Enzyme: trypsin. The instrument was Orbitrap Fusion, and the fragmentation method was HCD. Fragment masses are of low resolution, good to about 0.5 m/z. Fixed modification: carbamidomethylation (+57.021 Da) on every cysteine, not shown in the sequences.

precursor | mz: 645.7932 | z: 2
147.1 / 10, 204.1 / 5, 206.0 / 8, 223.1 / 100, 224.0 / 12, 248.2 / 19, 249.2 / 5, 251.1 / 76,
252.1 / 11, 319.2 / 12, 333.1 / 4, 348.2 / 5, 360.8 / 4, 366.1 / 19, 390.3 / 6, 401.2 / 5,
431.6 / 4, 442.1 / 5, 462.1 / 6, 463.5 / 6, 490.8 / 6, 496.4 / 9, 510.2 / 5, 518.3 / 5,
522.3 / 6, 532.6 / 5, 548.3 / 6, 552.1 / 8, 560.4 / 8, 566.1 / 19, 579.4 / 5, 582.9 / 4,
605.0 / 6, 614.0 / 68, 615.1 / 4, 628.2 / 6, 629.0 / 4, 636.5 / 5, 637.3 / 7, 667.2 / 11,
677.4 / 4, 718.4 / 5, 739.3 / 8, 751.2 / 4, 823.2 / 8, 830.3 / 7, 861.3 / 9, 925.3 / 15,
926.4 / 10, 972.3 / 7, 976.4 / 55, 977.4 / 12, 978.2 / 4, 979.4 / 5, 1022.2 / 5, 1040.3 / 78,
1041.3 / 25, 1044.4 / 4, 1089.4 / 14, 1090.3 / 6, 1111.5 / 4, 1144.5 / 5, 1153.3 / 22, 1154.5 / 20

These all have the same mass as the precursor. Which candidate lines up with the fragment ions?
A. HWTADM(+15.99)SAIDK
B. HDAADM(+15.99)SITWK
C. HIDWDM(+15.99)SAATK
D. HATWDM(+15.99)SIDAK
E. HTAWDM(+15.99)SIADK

Selected: C, HIDWDM(+15.99)SAATK.

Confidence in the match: 99%
Identified fragments: [(223.1, "a2"), (1040.3, "y9"), (251.1, "b2"), (1041.3, "y9 isotope"), (1153.3, "y10"), (248.2, "y2"), (366.1, "b3"), (925.3, "y8"), (319.2, "y3"), (667.2, "b5"), (926.4, "y8 isotope"), (147.1, "y1"), (739.3, "y7"), (552.1, "b4"), (972.3, "b8"), (390.3, "y4"), (1144.5, "b10"), (348.2, "b3-H2O")]